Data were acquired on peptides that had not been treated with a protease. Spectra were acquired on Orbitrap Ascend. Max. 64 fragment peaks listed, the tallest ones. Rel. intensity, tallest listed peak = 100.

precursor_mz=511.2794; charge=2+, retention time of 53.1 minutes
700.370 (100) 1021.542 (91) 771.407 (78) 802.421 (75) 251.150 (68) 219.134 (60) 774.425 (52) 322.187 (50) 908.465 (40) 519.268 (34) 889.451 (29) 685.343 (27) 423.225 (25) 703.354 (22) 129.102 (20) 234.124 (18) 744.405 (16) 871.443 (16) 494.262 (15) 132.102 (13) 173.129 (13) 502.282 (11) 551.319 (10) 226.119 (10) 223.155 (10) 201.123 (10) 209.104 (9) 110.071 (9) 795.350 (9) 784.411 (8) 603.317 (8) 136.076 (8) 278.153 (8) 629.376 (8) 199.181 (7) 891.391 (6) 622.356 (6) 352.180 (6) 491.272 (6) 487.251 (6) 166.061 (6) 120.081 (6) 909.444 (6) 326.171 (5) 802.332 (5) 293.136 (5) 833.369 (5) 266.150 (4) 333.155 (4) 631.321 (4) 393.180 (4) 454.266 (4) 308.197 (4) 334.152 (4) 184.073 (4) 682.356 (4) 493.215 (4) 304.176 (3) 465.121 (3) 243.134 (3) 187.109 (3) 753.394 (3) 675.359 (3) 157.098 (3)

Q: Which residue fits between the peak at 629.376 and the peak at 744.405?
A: The interval measures 115.029 and matches aspartate (D), residue mass 115.027.

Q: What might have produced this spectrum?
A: LHAPPLDKM
Est. probability: 99%

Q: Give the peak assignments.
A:
* 110.071 = Imm-H
* 223.155 = a2
* 251.150 = b2
* 266.150 = int. APP
* 278.153 = y2
* 304.176 = b3-H2O
* 308.197 = int. PPL
* 322.187 = b3
* 326.171 = int. PLD
* 393.180 = y3
* 423.225 = int. PPLD
* 454.266 = int. PLDK
* 551.319 = int. PPLDK
* 603.317 = y5
* 629.376 = b6
* 682.356 = y6-H2O
* 700.370 = y6
* 744.405 = b7
* 753.394 = y7-H2O
* 771.407 = y7
* 908.465 = y8

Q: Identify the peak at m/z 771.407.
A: Identity of m/z 771.407: y7 - the last 7 residues (APPLDKM), charge 1+.

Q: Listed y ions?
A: y2, y3, y5, y6, y7 and y8.